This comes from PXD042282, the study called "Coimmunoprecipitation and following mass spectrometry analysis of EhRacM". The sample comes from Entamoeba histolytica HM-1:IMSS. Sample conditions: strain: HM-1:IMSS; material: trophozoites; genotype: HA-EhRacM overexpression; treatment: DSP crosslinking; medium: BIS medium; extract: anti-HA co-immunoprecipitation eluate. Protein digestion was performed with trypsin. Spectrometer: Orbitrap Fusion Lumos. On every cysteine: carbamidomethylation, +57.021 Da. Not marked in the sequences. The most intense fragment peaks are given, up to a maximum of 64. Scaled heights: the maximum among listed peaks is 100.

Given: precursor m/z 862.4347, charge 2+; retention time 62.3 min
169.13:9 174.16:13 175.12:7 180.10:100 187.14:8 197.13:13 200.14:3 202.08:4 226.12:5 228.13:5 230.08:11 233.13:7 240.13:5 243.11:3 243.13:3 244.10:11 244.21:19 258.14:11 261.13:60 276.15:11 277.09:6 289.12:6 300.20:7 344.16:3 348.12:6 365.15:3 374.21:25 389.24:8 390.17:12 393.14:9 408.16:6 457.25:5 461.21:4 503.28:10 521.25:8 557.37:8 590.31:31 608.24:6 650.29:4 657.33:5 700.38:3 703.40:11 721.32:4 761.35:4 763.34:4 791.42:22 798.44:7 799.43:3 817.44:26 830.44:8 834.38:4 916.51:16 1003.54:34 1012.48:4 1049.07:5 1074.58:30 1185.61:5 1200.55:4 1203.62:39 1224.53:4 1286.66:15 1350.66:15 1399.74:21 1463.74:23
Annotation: 276.15: y2 | 389.24: y3 | 503.28: y4 | 590.31: y5 | 703.40: y6 | 817.44: y7 | 916.51: y8 | 1003.54: y9 | 1074.58: y10 | 1203.62: y11 | 1350.66: y12 | 1463.74: y13 | 261.13: b2 | 374.21: b3 | 521.25: b4 | 650.29: b5 | 721.32: b6 | 258.14: y2-H2O | 799.43: y7-H2O | 1185.61: y11-H2O | 1286.66: y12-CH4SO | 1399.74: y13-CH4SO | 197.13: b2-CH4SO | 457.25: b4-CH4SO | 657.33: b6-CH4SO | 233.13: a2 | 830.44: precursor-CH4SO^2+ | 200.14: int(NI-CO) | 202.08: int(SN) | 228.13: int(NI) | 243.13: int(IE) | 277.09: int(M[+15.9949]E) | 348.12: int(M[+15.9949]EA) | 408.16: int(M[+15.9949]LM[+15.9949]) | 461.21: int(LM[+15.9949]EA)
Proposed peptides: {"IM[+15.9949]LM[+15.9949]EASVNISNIEK": 0.99}
Formula: C72H126N18O26S2
Calculated monoisotopic mass: 1722.8532 Da
Backbone bonds with an ion: 12 of 14
Neutral mass: 1722.855 Da